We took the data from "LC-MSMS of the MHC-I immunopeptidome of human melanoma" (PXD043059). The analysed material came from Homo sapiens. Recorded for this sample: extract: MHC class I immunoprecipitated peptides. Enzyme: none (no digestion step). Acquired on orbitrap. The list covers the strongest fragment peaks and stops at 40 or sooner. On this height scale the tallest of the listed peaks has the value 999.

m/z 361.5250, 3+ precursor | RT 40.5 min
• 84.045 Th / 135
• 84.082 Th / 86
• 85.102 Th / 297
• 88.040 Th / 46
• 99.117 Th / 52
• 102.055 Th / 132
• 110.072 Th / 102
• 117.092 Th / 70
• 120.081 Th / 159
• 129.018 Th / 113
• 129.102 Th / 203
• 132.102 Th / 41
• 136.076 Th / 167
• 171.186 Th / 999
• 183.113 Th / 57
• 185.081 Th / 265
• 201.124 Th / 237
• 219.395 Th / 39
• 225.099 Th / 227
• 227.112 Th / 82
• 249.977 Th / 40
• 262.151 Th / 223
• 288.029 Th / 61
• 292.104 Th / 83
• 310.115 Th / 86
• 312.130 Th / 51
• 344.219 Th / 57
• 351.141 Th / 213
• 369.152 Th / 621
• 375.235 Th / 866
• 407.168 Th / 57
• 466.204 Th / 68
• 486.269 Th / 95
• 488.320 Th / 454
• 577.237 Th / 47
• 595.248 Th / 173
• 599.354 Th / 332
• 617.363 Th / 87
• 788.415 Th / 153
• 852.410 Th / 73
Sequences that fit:
1. SHSGPEISRI [99%]
PTMs: none; Calculated monoisotopic mass: 1081.5516 Da; Precursor error: +1.4 ppm; Bonds covered: 7 of 9; Source protein: Serine/threonine-protein kinase PLK2 (PLK2, Q9NYY3); Location: 63-72; Protein's organism: Homo sapiens; Order not fixed by the main ion series: S1-H2, S8-R9
Marked peaks:
- 375.235: y3
- 369.152: b4
- 488.320: y4
- 599.354: y5-H2O
- 185.081: b4++
- 201.124: internal-IS
- 225.099: b2
- 351.141: b4-H2O
- 595.248: b6
- 84.045: imm(E-H2O)
- 102.055: imm(E)
- 110.072: imm(H)
- 486.269: internal-EISR
- 617.363: y5
- 466.204: b5
- 183.113: internal-IS-H2O
- 312.130: b3
- 577.237: b6-H2O
- 132.102: y1